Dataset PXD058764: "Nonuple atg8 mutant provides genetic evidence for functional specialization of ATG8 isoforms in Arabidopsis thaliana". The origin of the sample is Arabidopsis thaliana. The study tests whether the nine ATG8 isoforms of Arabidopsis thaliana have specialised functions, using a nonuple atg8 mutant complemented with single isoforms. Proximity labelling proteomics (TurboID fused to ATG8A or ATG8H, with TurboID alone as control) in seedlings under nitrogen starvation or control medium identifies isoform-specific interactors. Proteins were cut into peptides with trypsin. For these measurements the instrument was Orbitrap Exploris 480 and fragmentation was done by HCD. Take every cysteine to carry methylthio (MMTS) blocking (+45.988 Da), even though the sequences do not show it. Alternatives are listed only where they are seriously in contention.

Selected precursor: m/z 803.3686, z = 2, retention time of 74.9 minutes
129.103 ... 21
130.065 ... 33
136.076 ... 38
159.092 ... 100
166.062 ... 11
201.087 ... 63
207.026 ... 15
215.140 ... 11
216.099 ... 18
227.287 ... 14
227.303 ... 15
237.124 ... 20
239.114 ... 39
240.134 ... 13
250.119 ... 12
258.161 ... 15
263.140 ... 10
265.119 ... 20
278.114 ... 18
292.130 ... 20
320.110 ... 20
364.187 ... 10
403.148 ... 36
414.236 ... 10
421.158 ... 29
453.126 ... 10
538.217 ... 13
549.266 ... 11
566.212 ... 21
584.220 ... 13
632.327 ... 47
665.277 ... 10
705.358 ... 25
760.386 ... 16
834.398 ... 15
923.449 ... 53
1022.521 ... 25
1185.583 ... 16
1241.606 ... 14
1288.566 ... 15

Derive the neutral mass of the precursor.
1604.723 Da, calculated as (m/z − 1.00728) × 2.

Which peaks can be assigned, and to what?
632.327 is y6 | 760.386 is y7 +Q | 923.449 is y8 +Y | 1022.521 is y9 +V | 1185.583 is y10 +Y | 207.026 is b2 +CG | 320.110 is b3 +L | 421.158 is b4 +T | 584.220 is b5 +Y | 1288.566 is b11 | 201.087 is y2-H2O | 403.148 is b4-H2O | 566.212 is b5-H2O | 665.277 is b6-H2O | 215.140 is int. LT | 237.124 is int. TY-CO | 263.140 is int. YV | 265.119 is int. TY | 292.130 is int. YQ | 364.187 is int. TYV | 414.236 is int. KEGV | 549.266 is int. YQKE | 136.076 is immonium Y

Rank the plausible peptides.
CGLTYVYQKEGVEA
P(correct): 0.99

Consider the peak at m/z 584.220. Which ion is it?
The ion observed at m/z 584.220 is b5. It represents the first 5 residues (CGLTY), charge 1+.

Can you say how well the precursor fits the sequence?
Compared with the calculated m/z (803.3680), the error amounts to +0.7 ppm.

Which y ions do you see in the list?
y6, y7, y8, y9 and y10.

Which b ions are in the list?
b2, b3, b4, b5 and b11.